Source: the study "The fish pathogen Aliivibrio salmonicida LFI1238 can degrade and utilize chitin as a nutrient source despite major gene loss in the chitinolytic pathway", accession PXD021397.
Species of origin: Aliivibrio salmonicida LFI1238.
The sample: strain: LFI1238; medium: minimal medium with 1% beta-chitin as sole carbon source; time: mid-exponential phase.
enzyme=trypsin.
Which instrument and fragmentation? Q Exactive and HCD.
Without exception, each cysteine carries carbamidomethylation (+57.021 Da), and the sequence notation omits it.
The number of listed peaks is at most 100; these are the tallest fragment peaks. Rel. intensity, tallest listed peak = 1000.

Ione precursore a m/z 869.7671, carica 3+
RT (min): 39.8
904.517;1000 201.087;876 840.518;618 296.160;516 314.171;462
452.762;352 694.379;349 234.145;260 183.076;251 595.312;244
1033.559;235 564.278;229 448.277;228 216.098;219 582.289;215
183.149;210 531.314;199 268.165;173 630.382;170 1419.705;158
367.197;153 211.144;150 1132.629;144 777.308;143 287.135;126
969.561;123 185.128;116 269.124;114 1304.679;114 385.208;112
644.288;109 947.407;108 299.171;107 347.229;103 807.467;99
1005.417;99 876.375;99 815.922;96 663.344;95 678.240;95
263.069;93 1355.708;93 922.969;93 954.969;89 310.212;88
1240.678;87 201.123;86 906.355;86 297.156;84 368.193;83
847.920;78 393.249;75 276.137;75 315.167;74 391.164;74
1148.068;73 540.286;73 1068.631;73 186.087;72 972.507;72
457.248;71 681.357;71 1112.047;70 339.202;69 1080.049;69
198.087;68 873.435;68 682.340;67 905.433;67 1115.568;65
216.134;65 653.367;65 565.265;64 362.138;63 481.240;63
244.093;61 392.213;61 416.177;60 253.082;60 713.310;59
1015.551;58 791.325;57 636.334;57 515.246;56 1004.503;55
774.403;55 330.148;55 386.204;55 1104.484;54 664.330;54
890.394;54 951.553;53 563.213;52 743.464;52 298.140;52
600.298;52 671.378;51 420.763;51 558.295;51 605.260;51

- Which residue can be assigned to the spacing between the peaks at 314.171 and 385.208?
  The spacing of 71.037 matches alanine (A), whose residue mass is 71.037.

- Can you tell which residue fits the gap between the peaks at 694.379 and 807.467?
  The spacing comes out at 113.088. That corresponds to leucine or isoleucine (L/I), residue mass 113.084.

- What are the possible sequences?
  1. EALANTVVDM[+15.9949]KDGDVEPIVM[+15.9949]TLSK - 99%

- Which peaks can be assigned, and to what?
  234.15 (y_2), 347.23 (y_3), 448.28 (y_4), 595.31 (y_5), 694.38 (y_6), 807.47 (y_7), 904.52 (y_8), 452.76 (y_8 2+), 1033.56 (y_9), 1132.63 (y_10), 1304.68 (y_12), 1419.71 (y_13), 774.40 (y_14 2+), 847.92 (y_15 2+), 905.43 (y_16 2+), 954.97 (y_17 2+), 1004.50 (y_18 2+), 1112.05 (y_20 2+), 201.09 (b_2), 314.17 (b_3), 385.21 (b_4), 600.30 (b_6), 216.13 (y_2-H2O), 531.31 (y_5-CH4SO), 630.38 (y_6-CH4SO), 743.46 (y_7-CH4SO), 840.52 (y_8-CH4SO), 420.76 (y_8-CH4SO 2+), 969.56 (y_9-CH4SO), 1015.55 (y_9-H2O), 1068.63 (y_10-CH4SO), 1240.68 (y_12-CH4SO), 1355.71 (y_13-CH4SO), 815.92 (y_15-CH4SO 2+), 873.44 (y_16-CH4SO 2+), 922.97 (y_17-CH4SO 2+), 972.51 (y_18-CH4SO 2+), 1080.05 (y_20-CH4SO 2+), 183.08 (b_2-H2O), 296.16 (b_3-H2O), 367.20 (b_4-H2O), 481.24 (b_5-H2O), 582.29 (b_6-H2O), 681.36 (b_7-H2O), 682.34 (b_7-NH3), 183.15 (internal PI-CO), 185.13 (internal AL), 186.09 (internal AN), 198.09 (internal NT-H2O), 201.12 (internal TV), 211.14 (internal PI), 216.10 (internal NT), 263.07 (internal DM[+15.9949]), 269.12 (internal ANT-H2O), 276.14 (internal M[+15.9949]K), 287.14 (internal ANT), 297.16 (internal NTV-H2O), 299.17 (internal LAN), 310.21 (internal PIV), 315.17 (internal NTV), 362.14 (internal VDM[+15.9949]), 386.20 (internal ANTV), 391.16 (internal DM[+15.9949]K), 416.18 (internal KDGD), 457.25 (internal PIVM[+15.9949]), 558.30 (internal PIVM[+15.9949]T), 671.38 (internal PIVM[+15.9949]TL)

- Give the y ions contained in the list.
  y2, y3, y4, y5, y6, y7, y8, y9, y10, y12, y13, y14, y15, y16, y17, y18 and y20.

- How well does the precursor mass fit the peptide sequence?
  Calculation gives m/z 869.7679, hence an error of -0.9 ppm.